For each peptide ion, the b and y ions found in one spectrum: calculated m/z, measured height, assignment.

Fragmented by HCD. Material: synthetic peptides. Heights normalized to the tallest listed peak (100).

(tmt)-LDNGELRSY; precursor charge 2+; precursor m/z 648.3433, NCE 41
182.081=20 y(1)
269.113=12 y(2)
343.254=20 b(1)
425.214=9 y(3)
458.281=56 b(2)
514.290=11 b(7)^2
538.298=47 y(4)
557.806=6 b(8)^2
572.324=18 b(3)
629.346=50 b(4)
724.362=9 y(6)
758.388=100 b(5)
838.405=66 y(7)
871.472=17 b(6)
953.432=17 y(8)

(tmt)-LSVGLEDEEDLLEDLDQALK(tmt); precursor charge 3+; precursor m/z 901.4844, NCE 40
343.254=29 b(1)
376.276=100 y(1)
430.286=24 b(2)
489.360=71 y(2)
529.355=32 b(3)
560.397=36 y(3)
586.376=43 b(4)
688.456=27 y(4)
699.460=52 b(5)
803.482=23 y(5)
828.503=52 b(6)
916.567=9 y(6)
943.530=53 b(7)
1031.593=10 y(7)
1072.572=15 b(8)
1160.636=9 y(8)
1201.615=7 b(9)
1316.642=68 b(10)
1429.726=9 b(11)

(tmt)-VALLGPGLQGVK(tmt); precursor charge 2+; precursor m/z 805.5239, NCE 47
329.239=64 b(1)
376.276=33 y(1)
400.276=100 b(2)
475.344=5 y(2)
513.360=48 b(3)
532.366=16 y(3)
626.444=11 b(4)
660.424=7 y(4)
683.465=9 b(5)
773.508=2 y(5)
830.530=2 y(6)
837.540=4 b(7)
927.582=5 y(7)
984.604=4 y(8)

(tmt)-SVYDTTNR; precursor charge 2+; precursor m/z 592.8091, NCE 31
175.119=42 y(1)
317.202=14 b(1)
416.271=15 b(2)
491.257=86 y(4)
579.334=10 b(3)
694.361=100 b(4)
769.348=16 y(6)
795.409=15 b(5)
868.416=14 y(7)
896.456=16 b(6)
1010.499=20 b(7)

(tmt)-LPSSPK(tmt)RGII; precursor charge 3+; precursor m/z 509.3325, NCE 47
132.102=6 y(1)
245.186=2 y(2)
343.254=100 b(1)
440.307=3 b(2)
456.813=3 y(6)^2
458.309=5 y(4)
500.329=3 y(7)^2
527.339=20 b(3)
534.845=8 b(6)^2
543.845=6 y(8)^2
592.372=37 y(9)^2
614.371=15 b(4)
641.406=1 b(8)^2
912.619=3 y(6)
999.651=2 y(7)
1086.683=3 y(8)
1183.736=7 y(9)

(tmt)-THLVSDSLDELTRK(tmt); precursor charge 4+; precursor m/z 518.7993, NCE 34
234.642=12 b(2)^2
291.184=26 b(3)^2
331.218=3 b(1)
340.718=8 b(4)^2
373.758=2 y(4)^2
376.276=6 y(1)
384.234=3 b(5)^2
438.279=15 y(5)^2
441.748=4 b(6)^2
468.277=65 b(2)
485.264=2 b(7)^2
495.793=7 y(6)^2
552.335=6 y(7)^2
581.361=19 b(3)
595.851=26 y(8)^2
599.319=2 b(9)^2
653.364=17 y(9)^2
663.841=1 b(10)^2
680.429=1 b(4)
696.880=100 y(10)^2
746.414=31 y(11)^2
802.956=2 y(12)^2

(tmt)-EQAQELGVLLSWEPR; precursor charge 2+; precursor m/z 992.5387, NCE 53
175.119=89 y(1)
272.172=61 y(2)
359.213=100 b(1)
487.271=83 b(2)
558.308=42 b(3)
674.326=1 y(5)
686.367=45 b(4)
787.410=18 y(6)
815.410=45 b(5)
900.494=4 y(7)
928.494=10 b(6)
985.515=16 b(7)
1056.584=2 y(9)
1084.584=1 b(8)

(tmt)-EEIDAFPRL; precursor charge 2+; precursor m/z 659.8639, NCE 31
359.213=8 b(1)
385.256=6 y(3)
488.255=13 b(2)
532.324=2 y(4)
594.317=16 b(8)^2
601.339=5 b(3)
716.366=100 b(4)
718.388=6 y(6)
787.404=26 b(5)
831.472=8 y(7)
934.472=31 b(6)
960.515=9 y(8)

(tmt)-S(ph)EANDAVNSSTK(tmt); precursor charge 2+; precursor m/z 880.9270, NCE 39
376.276=100 y(1)
397.169=35 b(1)
477.323=52 y(2)
526.211=14 b(2)
564.355=40 y(3)
597.248=8 b(3)
651.387=61 y(4)
765.430=97 y(5)
826.318=23 b(5)
864.499=35 y(6)
935.536=63 y(7)
1050.563=14 y(8)
1235.643=17 y(10)
1364.686=9 y(11)

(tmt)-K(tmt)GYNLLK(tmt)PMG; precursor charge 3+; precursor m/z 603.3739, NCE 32
207.080=12 y(2)
294.218=18 b(1)^2
304.133=100 y(3)
322.728=12 b(2)^2
404.260=30 b(3)^2
461.282=93 b(4)^2
517.824=100 b(5)^2
574.366=80 b(6)^2
587.428=10 b(1)
661.390=70 y(4)
752.995=68 b(7)^2
774.474=28 y(5)
807.513=3 b(3)
887.559=10 y(6)
921.556=8 b(4)
1001.602=8 y(7)
1034.640=10 b(5)
1147.724=10 b(6)
1221.686=5 y(9)

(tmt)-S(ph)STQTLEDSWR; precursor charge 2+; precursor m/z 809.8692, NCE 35
175.119=46 y(1)
361.198=9 y(2)
397.169=10 b(1)
448.230=100 y(3)
563.257=21 y(4)
692.300=6 y(5)
713.307=3 b(4)
805.384=8 y(6)
906.432=12 y(7)
1034.490=6 y(8)
1135.538=7 y(9)
1171.508=3 b(8)
1222.570=10 y(10)